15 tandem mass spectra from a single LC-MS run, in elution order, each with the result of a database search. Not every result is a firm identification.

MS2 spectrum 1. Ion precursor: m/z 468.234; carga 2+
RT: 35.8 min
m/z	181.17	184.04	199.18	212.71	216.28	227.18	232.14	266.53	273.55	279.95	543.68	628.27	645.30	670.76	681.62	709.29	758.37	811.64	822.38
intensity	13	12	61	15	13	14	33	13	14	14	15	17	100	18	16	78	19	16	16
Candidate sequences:
#1 IINTM[+15.9949]DGR (probable)
Modifications: oxidation on M5; Molecular formula: C37H66N12O14S; Monoisotopic mass: 934.4542 Da; Bond coverage: 3 of 7; Protein match: Ferritin (ftn, Q8KBP5); Taxon: Chlorobaculum tepidum; Stretches of unproven order: N3-D6, G7-R8
Fragment assignments: a2 at 199.18, b2 at 227.18, y2 at 232.14, y6-64 at 645.30, y6 at 709.29, y7-64 at 758.37, y7 at 822.38

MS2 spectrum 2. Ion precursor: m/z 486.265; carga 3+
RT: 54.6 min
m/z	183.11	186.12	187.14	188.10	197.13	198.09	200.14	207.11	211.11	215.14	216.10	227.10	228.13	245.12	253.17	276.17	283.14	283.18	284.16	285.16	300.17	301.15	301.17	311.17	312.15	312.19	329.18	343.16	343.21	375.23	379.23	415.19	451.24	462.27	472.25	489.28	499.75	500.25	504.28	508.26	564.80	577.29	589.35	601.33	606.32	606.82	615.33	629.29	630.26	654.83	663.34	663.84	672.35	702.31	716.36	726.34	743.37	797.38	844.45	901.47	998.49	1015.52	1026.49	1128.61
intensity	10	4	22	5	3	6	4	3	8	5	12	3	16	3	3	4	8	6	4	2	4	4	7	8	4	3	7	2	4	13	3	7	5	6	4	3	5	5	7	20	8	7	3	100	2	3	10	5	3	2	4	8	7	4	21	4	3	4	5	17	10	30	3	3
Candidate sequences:
#1 INTINGKDPEVTR (confident)
Modifications: none; Molecular formula: C61H105N19O22; Monoisotopic mass: 1455.7682 Da; Bond coverage: 11 of 12; Protein match: Transcription termination factor Rho (rho, Q8KFQ8); Taxon: Chlorobaculum tepidum; Stretches of unproven order: T12-R13
Fragment assignments: int GK at 186.12, int TI-28 at 187.14, int NT-28 at 188.10, int TI-18 at 197.13, int NT-18 at 198.09, a2 at 200.14, b2-17 at 211.11, int TI at 215.14, int NT at 216.10, int PE at 227.10, b2 at 228.13, y2 at 276.17, int ING at 285.16, int NGK at 300.17, int GKD at 301.15, y5(2+) at 301.17, b3-18 at 311.17, b3-17 at 312.15, b3 at 329.18, y3 at 375.23, int NGKD at 415.19, y8(2+) at 451.24, y9-17(2+) at 499.75, y9-17(2+) M+1 at 500.25, y4 at 504.28, y9(2+) at 508.26, y10(2+) at 564.80, y5 at 601.33, y11-18(2+) at 606.32, y11-17(2+) at 606.82, y11(2+) at 615.33, y12-18(2+) at 663.34, y12-17(2+) at 663.84, y12(2+) at 672.35, y6 at 716.36, y7 at 844.45, y8 at 901.47, y9-17 at 998.49, y9 at 1015.52, y10 at 1128.61

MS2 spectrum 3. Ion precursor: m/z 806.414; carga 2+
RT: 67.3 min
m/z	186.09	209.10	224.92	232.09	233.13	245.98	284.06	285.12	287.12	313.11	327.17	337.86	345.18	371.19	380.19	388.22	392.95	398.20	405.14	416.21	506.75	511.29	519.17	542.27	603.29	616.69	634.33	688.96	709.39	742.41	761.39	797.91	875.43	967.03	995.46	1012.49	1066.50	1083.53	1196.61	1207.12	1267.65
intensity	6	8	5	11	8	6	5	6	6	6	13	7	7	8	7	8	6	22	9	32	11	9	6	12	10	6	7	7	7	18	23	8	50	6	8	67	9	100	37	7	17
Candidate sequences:
#1 SGSLAIAHNGNLTNSR (probable)
Modifications: none; Molecular formula: C65H110N24O24; Monoisotopic mass: 1610.8125 Da; Bond coverage: 7 of 15; Protein match: Amidophosphoribosyltransferase (purF, Q8KFL3); Taxon: Chlorobaculum tepidum; Stretches of unproven order: S1-S3, G10-R16
Fragment assignments: int AH at 209.10, b3 at 232.09, b4-18 at 327.17, b4 at 345.18, a5 at 388.22, b5-18 at 398.20, b5 at 416.21, y9(2+) at 506.75, b6-18 at 511.29, y10(2+) at 542.27, y7 at 761.39, precursor-17(2+) at 797.91, y8 at 875.43, y9-17 at 995.46, y9 at 1012.49, y10-17 at 1066.50, y10 at 1083.53, y11 at 1196.61, y12 at 1267.65

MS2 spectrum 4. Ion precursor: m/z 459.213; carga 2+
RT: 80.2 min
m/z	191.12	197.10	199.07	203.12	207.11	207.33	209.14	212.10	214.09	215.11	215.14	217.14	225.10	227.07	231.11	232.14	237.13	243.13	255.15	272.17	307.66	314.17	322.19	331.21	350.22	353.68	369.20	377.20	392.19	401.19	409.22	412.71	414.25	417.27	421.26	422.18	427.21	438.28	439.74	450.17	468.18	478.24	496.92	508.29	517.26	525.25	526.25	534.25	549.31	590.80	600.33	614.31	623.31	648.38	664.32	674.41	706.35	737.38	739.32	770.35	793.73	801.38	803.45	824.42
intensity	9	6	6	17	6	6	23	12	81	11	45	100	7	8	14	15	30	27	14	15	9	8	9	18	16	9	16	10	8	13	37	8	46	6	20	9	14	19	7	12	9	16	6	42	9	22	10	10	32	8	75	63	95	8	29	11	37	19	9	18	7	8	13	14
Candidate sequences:
#1 FM[+15.9949]DVSFR (confident)
Modifications: oxidation on M2; Molecular formula: C41H60N10O12S; Monoisotopic mass: 916.4113 Da; Bond coverage: 5 of 6; Protein match: Oxaloacetate decarboxylase, alpha subunit (oadA, Q8KE56); Taxon: Chlorobaculum tepidum; Stretches of unproven order: F6-R7
Fragment assignments: b2-64 at 231.11, y2 at 322.19, y3-17 at 392.19, y3 at 409.22, precursor-64(2+) at 427.21, y4 at 508.29, y5 at 623.31, y6-64 at 706.35, y6 at 770.35
Likely interfering peptide: MLENSHWM[+15.9949]VGR/3 at m/z 459.21, with y2 at 232.14, y3 at 331.21, y4 at 478.24, y5 at 664.32, y6 at 801.38

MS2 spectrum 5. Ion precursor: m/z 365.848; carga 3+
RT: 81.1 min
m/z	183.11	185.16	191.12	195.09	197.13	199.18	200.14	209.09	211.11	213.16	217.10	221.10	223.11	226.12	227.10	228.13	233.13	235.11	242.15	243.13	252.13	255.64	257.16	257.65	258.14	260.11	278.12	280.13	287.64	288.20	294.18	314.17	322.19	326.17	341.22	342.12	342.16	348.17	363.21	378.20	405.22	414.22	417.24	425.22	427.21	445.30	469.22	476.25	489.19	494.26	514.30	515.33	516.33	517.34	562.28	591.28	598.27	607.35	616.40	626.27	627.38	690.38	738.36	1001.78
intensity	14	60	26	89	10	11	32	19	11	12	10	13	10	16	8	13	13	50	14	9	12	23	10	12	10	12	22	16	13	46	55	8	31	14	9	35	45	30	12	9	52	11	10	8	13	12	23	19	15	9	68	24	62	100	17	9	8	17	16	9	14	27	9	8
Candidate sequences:
#1 FGHM[+15.9949]IEAFK (probable)
Modifications: oxidation on M4; Molecular formula: C51H74N12O13S; Monoisotopic mass: 1094.5219 Da; Bond coverage: 5 of 8; Protein match: Aspartate--tRNA(Asp/Asn) ligase (aspS, Q8KCT7); Taxon: Chlorobaculum tepidum; Stretches of unproven order: F1-H3, F8-K9
Fragment assignments: y3(2+) at 183.11, y2 at 294.18, b3 at 342.16, y4-18 at 476.25, b4 at 489.19, y4 at 494.26, y5 at 607.35, y6-64 at 690.38, b7-64 at 738.36

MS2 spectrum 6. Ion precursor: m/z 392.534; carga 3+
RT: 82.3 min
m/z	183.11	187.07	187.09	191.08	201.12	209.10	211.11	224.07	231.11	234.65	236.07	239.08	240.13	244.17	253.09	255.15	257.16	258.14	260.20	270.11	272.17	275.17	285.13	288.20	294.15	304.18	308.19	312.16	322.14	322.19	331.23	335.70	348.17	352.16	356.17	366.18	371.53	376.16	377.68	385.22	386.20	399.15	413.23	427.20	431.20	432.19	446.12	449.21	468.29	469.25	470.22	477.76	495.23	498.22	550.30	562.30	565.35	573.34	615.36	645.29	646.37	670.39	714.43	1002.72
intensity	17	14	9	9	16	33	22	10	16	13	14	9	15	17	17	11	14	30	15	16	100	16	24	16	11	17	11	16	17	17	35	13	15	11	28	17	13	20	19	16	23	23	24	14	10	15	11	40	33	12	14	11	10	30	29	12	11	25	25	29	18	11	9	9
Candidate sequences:
#1 M[+15.9949]LDHLFQQK (probable)
Modifications: oxidation on M1; Molecular formula: C52H82N14O15S; Monoisotopic mass: 1174.5805 Da; Bond coverage: 3 of 8; Protein match: Cyclopropane-fatty-acyl-phospholipid synthase (cfa1, Q4W549); Taxon: Chlorobaculum tepidum; Stretches of unproven order: M1-D3, H4-L5, F6-Q7, Q8-K9
Fragment assignments: y2-18 at 257.16, y2-17 at 258.14, y2 at 275.17, b3-64 at 312.16, b3 at 376.16, y3-18 at 385.22, y3-17 at 386.20, b4-64 at 449.21, y4 at 550.30, b5-64 at 562.30
Likely interfering peptide: M[+15.9949]GEEVFHALK/3 at m/z 392.86, with y2 at 260.20, y3 at 331.23, y4 at 468.29, y5 at 615.36, y6 at 714.43

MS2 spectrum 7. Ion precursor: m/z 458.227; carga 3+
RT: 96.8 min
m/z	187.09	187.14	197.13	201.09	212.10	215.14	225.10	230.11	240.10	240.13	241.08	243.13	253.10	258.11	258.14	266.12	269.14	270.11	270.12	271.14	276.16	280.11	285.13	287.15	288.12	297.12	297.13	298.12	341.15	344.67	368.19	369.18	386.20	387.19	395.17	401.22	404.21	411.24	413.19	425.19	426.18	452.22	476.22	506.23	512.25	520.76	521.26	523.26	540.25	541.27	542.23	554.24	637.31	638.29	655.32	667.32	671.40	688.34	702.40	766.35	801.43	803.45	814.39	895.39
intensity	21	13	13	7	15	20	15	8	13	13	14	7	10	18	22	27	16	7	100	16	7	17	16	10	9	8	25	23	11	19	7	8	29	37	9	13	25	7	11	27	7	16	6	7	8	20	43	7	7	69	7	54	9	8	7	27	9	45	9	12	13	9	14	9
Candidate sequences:
#1 QWQELFHQEK (confident)
Modifications: none; Molecular formula: C63H89N17O18; Monoisotopic mass: 1371.6571 Da; Bond coverage: 5 of 9; Protein match: Acetolactate synthase (ilvB, Q8KER5); Taxon: Chlorobaculum tepidum; Stretches of unproven order: Q1-E4, E9-K10
Fragment assignments: int EL-28 at 215.14, int QE-28 at 230.11, int QE-18 at 240.10, int EL at 243.13, int QE at 258.11, y2-18 at 258.14, int HQ at 266.12, y4(2+) at 271.14, y2 at 276.16, int FH at 285.13, a2 at 287.15, b2-18 at 297.13, b2-17 at 298.12, y5(2+) at 344.67, y3-18 at 386.20, y3-17 at 387.19, int HQE at 395.17, y6(2+) at 401.22, y3 at 404.21, int FHQ at 413.19, b3-18 at 425.19, b3-17 at 426.18, precursor-18(3+) at 452.22, b7-18(2+) at 476.22, y8-18(2+) at 520.76, y8-17(2+) at 521.26, y4-18 at 523.26, b8-18(2+) at 540.25, y4 at 541.27, int FHQE at 542.23, b4-18 at 554.24, b5-18 at 667.32, y5 at 688.34, y6 at 801.43, b6-18 at 814.39

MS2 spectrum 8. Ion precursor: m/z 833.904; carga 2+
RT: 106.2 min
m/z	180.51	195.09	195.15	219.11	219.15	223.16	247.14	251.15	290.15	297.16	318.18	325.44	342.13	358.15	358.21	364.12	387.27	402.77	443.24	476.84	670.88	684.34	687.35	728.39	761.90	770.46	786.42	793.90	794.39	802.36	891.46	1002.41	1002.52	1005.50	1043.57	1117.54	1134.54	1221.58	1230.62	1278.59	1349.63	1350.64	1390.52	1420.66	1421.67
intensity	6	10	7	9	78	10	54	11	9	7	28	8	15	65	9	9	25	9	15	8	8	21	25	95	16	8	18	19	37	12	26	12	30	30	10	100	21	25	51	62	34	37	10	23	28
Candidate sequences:
#1 VFAAGSENYPEDIVR (confident)
Modifications: none; Molecular formula: C74H111N19O25; Monoisotopic mass: 1665.7999 Da; Bond coverage: 9 of 14; Protein match: UDP-N-acetylmuramate:L-alanyl-gamma-D-glutamyl-meso-diaminopimelate ligase (mpl, Q8KCE3); Taxon: Chlorobaculum tepidum; Stretches of unproven order: V1-F2, P10-D12, I13-R15
Fragment assignments: int FA at 219.11, a2 at 219.15, b2 at 247.14, int FAA at 290.15, b3 at 318.18, int PED at 342.13, y3 at 387.27, y6 at 728.39, y7 at 891.46, y8 at 1005.50, y9 at 1134.54, y10 at 1221.58, y11 at 1278.59, y12 at 1349.63, y12 M+1 at 1350.64, y13 at 1420.66, y13 M+1 at 1421.67

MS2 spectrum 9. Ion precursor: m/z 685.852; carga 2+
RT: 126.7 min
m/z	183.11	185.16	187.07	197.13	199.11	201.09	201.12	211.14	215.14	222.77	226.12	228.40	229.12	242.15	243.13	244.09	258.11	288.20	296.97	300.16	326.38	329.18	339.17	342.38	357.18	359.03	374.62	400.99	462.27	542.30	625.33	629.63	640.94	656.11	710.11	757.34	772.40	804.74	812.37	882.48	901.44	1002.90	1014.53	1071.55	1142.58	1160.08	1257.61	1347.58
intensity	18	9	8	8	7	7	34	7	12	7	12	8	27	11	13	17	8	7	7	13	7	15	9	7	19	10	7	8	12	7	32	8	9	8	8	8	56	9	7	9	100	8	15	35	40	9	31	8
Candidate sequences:
#1 IDAGIEFYSSLR (confident)
Modifications: none; Molecular formula: C62H95N15O20; Monoisotopic mass: 1369.6878 Da; Bond coverage: 9 of 11; Protein match: GTPase Der (der, Q8KBK3); Taxon: Chlorobaculum tepidum; Stretches of unproven order: L11-R12
Fragment assignments: int DA at 187.07, a2 at 201.12, int IE-28 at 215.14, b2 at 229.12, int AGI at 242.15, int IE at 243.13, int DAG at 244.09, y2 at 288.20, b3 at 300.16, a4 at 329.18, b4-18 at 339.17, b4 at 357.18, y4 at 462.27, y5 at 625.33, y6 at 772.40, y7 at 901.44, y8 at 1014.53, y9 at 1071.55, y10 at 1142.58, y11 at 1257.61

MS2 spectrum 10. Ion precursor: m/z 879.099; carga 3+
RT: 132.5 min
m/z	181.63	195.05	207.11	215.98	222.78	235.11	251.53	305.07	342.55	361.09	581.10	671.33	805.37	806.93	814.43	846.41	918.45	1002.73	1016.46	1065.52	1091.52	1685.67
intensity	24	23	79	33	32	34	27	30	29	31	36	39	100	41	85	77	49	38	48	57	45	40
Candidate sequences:
#1 AYQAANM[+15.9949]HLPLSGTVFISVNDQDK (possible)
Fragment assignments: a2 at 207.11, b2 at 235.11, y7 at 805.37, y8 at 918.45, b9 at 1016.46, y9 at 1065.52

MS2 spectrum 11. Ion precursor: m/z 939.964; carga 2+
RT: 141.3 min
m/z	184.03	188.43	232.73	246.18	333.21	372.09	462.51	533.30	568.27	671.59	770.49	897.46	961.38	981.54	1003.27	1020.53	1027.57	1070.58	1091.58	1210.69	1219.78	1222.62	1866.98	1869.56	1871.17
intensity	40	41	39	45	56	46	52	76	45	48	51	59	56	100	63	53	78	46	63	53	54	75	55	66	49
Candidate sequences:
#1 LGEGTGAAMAM[+15.9949]QVIEASVK (probable)
Modifications: oxidation on M11; Molecular formula: C78H135N21O28S2; Monoisotopic mass: 1877.9227 Da; Bond coverage: 6 of 18; Protein match: Nicotinate-nucleotide--dimethylbenzimidazole phosphoribosyltransferase (cobT, Q8KDU8); Taxon: Chlorobaculum tepidum; Stretches of unproven order: L1-A8, M11-I14, E15-A16, V18-K19
Fragment assignments: y2 at 246.18, y3 at 333.21, y5 at 533.30, b7-18 at 568.27, y9 at 1020.53, y10-64 at 1027.57, y10 at 1091.58, y11 at 1222.62

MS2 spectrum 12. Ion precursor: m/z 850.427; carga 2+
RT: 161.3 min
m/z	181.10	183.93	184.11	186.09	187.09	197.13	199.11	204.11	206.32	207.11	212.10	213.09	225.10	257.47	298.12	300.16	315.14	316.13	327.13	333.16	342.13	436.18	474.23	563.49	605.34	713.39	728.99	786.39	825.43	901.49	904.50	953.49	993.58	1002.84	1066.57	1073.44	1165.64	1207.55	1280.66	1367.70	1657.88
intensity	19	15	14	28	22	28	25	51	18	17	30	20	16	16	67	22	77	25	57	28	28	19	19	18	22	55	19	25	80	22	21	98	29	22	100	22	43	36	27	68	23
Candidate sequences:
#1 NAFSDVIQGYSIMVR (confident)
Modifications: none; Molecular formula: C75H118N20O23S; Monoisotopic mass: 1698.8399 Da; Bond coverage: 8 of 14; Protein match: Membrane protein, putative (CT0740, Q8KEE9); Taxon: Chlorobaculum tepidum; Stretches of unproven order: N1-A2, G9-Y10, S11-R15
Fragment assignments: b2 at 186.09, b3-18 at 315.14, b3-17 at 316.13, b3 at 333.16, int QGYS at 436.18, y5 at 605.34, y7 at 825.43, y8 at 953.49, y9 at 1066.57, y10 at 1165.64, y11 at 1280.66, y12 at 1367.70

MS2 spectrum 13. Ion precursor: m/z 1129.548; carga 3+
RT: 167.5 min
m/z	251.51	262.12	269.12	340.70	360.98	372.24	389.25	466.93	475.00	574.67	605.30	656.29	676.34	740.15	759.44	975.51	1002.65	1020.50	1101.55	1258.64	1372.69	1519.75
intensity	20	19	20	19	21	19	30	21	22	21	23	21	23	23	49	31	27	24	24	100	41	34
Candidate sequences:
#1 TGLSQSQASPMQIQPGNAAFNPWTDAALDTIR (possible)
Fragment assignments: int FN at 262.12, int PGN at 269.12, y3 at 389.25, y7 at 759.44, y9 at 975.51, y19-18(2+) at 1020.50, y11 at 1258.64, y12 at 1372.69, y13 at 1519.75

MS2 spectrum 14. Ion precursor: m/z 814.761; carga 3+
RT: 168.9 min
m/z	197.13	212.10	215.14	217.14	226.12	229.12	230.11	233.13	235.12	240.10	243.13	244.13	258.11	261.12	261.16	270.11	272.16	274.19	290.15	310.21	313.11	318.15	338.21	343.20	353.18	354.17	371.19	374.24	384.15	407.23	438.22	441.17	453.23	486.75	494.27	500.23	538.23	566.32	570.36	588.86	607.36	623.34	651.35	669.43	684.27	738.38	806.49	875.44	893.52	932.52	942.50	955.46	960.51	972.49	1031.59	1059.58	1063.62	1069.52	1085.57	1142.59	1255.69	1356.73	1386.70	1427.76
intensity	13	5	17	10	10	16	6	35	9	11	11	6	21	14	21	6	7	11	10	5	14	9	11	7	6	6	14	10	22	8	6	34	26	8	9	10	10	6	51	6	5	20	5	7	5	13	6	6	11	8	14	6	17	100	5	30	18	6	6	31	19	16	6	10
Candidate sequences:
#1 LEQEIMTGLATLGIPHSTFEVR (confident)
Modifications: none; Molecular formula: C108H176N28O34S; Monoisotopic mass: 2441.2624 Da; Bond coverage: 13 of 21; Protein match: DNA repair protein RecN (recN, Q8KC12); Taxon: Chlorobaculum tepidum; Stretches of unproven order: L1-E2, I5-L9, T18-E20, V21-R22
Fragment assignments: a2 at 215.14, b2 at 243.13, int TGL at 272.16, y2 at 274.19, a3 at 343.20, b3-18 at 353.18, b3-17 at 354.17, b3 at 371.19, y7(2+) at 438.22, y8(2+) at 486.75, b4 at 500.23, y5 at 651.35, y6 at 738.38, y7 at 875.44, y8-17 at 955.46, y8 at 972.49, b10-17 at 1069.52, y9 at 1085.57, y10 at 1142.59, y11 at 1255.69, y12 at 1356.73, y13 at 1427.76

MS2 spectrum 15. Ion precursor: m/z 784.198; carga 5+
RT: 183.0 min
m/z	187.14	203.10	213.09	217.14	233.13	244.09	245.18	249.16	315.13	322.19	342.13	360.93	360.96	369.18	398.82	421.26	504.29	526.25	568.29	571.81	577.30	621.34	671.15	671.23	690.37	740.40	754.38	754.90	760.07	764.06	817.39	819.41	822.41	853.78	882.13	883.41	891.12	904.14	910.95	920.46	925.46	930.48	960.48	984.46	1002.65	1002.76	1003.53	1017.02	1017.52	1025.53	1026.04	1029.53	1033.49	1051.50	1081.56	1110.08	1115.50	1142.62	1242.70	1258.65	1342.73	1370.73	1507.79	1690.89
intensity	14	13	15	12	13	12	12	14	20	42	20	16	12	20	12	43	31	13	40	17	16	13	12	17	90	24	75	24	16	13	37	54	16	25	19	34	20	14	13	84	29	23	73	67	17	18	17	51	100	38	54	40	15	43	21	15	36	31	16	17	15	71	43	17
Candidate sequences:
#1 IYGDRPDLVLVEHPDEALKGADALTIMTEWM[+15.9949]VFR (probable)
Modifications: oxidation on M31; Molecular formula: C176H274N44O53S2; Monoisotopic mass: 3915.9539 Da; Bond coverage: 16 of 33; Protein match: UDP-glucose 6-dehydrogenase (CT1177, Q8KD77); Taxon: Chlorobaculum tepidum; Stretches of unproven order: I1-D7, P14-A17, K19-I26, F33-R34
Fragment assignments: int PD at 213.09, int GAD at 244.09, a2 at 249.16, int GADA at 315.13, y2 at 322.19, int PDE at 342.13, y5-17(2+) at 369.18, y3 at 421.26, y4-64 at 504.29, int PDEAL at 526.25, y4 at 568.29, b10(2+) at 571.81, b11(2+) at 621.34, y5-64 at 690.37, y5 at 754.38, b7 at 817.39, y6-64 at 819.41, y6 at 883.41, y7-64 at 920.46, b8 at 930.48, b17(2+) at 960.48, y7 at 984.46, b18(2+) at 1017.02, b18(2+) M+1 at 1017.52, y18-18(2+) at 1026.04, b9 at 1029.53, y8-64 at 1051.50, y8 at 1115.50, b10 at 1142.62, a12 at 1342.73, b12 at 1370.73, b13 at 1507.79

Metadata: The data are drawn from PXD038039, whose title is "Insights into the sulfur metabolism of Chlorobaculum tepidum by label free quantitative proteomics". Sampled organism(s): Chlorobaculum tepidum TLS. Conditions of this sample: material: whole cell lysate; time: 40 hours post incubation. Digest: trypsin. Peptides were fragmented with HCD.